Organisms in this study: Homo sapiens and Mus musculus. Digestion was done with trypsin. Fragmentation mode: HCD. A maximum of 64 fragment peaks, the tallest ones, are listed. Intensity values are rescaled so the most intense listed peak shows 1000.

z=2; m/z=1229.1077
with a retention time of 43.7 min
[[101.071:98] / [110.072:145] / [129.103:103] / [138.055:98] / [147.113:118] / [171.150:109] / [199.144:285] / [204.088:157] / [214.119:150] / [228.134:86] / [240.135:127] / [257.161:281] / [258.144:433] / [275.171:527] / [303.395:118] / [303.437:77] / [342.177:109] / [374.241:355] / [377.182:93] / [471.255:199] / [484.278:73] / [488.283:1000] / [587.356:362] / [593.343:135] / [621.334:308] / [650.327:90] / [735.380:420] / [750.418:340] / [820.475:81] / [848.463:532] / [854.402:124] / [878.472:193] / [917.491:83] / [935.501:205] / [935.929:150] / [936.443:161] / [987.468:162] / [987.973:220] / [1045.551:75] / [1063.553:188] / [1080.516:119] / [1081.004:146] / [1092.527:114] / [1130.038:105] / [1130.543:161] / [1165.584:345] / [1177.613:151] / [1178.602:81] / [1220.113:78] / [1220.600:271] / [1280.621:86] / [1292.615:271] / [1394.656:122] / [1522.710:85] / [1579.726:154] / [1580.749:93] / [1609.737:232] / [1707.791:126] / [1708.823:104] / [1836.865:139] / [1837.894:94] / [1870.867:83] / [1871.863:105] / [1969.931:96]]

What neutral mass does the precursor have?
By the relation M = (m/z − 1.00728) × 2, M is 2456.201 Da.

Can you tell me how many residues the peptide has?
Peptide length = 22 residues.

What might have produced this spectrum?
VVVGEHNLSQNDGTEQYVNVQK - 99%

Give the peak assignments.
147.113 is y1; 275.171 is y2; 374.241 is y3; 488.283 is y4; 587.356 is y5; 750.418 is y6; 878.472 is y7; 1165.584 is y10; 1280.621 is y11; 1394.656 is y12; 1522.710 is y13; 1609.737 is y14; 1836.865 is y16; 987.468 is y17++; 1080.516 is y19++; 1130.038 is y20++; 199.144 is b2; 484.278 is b5; 621.334 is b6; 735.380 is b7; 848.463 is b8; 935.501 is b9; 1063.553 is b10; 1177.613 is b11; 1292.615 is b12; 1579.726 is b15; 1707.791 is b16; 854.402 is b16++; 1870.867 is b17; 935.929 is b17++; 1969.931 is b18; 129.103 is y1-H2O; 257.161 is y2-H2O; 258.144 is y2-NH3; 471.255 is y4-NH3; 917.491 is b9-H2O; 1045.551 is b10-H2O; 171.150 is a2; 593.343 is a6; 1220.113 is precursor-H2O++; 1220.600 is precursor-NH3++; 214.119 is int(VN); 228.134 is int(NL); 342.177 is int(NVQ); 377.182 is int(YVN); 101.071 is imm. Q; 110.072 is imm. H; 987.973 is y17++ 13C; 1130.543 is y20++ 13C; 1871.863 is b17 13C

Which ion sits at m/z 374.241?
Identity of m/z 374.241: y3 - the last 3 residues (VQK), charge 1+.

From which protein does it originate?
Chymotrypsin-like elastase family member 1 (Cela1, Q91X79, Mus musculus), residues 81 to 102.

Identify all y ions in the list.
y1, y2, y3, y4, y5, y6, y7, y10, y11, y12, y13, y14, y16, y17, y19 and y20.

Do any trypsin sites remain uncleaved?
No missed sites.